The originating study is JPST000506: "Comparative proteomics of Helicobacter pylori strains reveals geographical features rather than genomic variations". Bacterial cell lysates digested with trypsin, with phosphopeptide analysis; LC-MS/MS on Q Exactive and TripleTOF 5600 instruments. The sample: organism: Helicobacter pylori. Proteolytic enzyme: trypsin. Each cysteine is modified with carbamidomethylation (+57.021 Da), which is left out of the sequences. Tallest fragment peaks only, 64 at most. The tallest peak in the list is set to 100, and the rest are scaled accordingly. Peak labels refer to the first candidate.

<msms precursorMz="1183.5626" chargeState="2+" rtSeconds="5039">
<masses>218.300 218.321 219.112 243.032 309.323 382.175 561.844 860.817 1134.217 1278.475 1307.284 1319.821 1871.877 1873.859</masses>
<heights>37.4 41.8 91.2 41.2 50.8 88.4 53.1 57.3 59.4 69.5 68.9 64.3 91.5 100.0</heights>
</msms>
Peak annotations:
- b2, 219.11
- b3, 382.18
- y16, 1871.88
Potential peptides:
1. FAYIPVIFNSSICDNYSAER (60%)
Observed mass: 2365.111 Da